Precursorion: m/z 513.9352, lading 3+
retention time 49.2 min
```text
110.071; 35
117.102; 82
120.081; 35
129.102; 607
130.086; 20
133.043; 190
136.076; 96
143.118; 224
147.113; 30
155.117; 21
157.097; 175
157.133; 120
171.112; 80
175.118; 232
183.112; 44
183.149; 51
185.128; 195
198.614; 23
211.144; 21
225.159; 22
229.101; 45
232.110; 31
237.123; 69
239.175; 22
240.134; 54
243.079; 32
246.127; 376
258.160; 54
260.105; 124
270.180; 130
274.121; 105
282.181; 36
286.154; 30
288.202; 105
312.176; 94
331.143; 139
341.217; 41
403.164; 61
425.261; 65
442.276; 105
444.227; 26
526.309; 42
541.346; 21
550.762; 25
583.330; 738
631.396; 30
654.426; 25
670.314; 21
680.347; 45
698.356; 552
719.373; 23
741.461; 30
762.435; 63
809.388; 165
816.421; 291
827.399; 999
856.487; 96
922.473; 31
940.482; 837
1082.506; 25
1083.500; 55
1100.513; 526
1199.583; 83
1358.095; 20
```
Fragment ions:
175.12 y1
312.18 y2
425.26 y3
526.31 y4
583.33 y5
698.36 y6
827.40 y7
940.48 y8
1100.51 y9
550.76 y9++
1199.58 y10
157.10 b2
270.18 b3
341.22 b4
680.35 y6-H2O
809.39 y7-H2O
922.47 y8-H2O
1082.51 y9-H2O
129.10 a2
143.12 AV-CO internal
157.13 IA-CO internal
171.11 AV internal
185.13 IA internal
232.11 VC(+57.02)-CO internal
246.13 C(+57.02)L-CO internal
260.11 VC(+57.02) internal
274.12 C(+57.02)L internal
331.14 AVC(+57.02) internal
403.16 C(+57.02)LE internal
444.23 IAVC(+57.02) internal
110.07 imm H
133.04 imm C(cam)
Call: GVIAVC(+57.02)LEDGTLHR
Match confidence: 0.99
Modified residues: carbamidomethylation on C6; Mass error: -2.4 ppm; Share of listed intensity explained: 81%; Backbone bonds with an ion: 12 of 13; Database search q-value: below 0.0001; Taxon: Schistosoma mansoni; Stretches of unproven order: G1-V2

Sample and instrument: The sample under study is from Schistosoma mansoni. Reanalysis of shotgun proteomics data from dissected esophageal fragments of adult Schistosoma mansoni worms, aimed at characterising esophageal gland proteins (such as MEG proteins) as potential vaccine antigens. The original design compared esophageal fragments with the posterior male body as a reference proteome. Recorded for this sample: material: esophageal fragment of adult worm; time: adult, 45 days after mouse infection. Digestion was done with trypsin. Run on Q Exactive HF.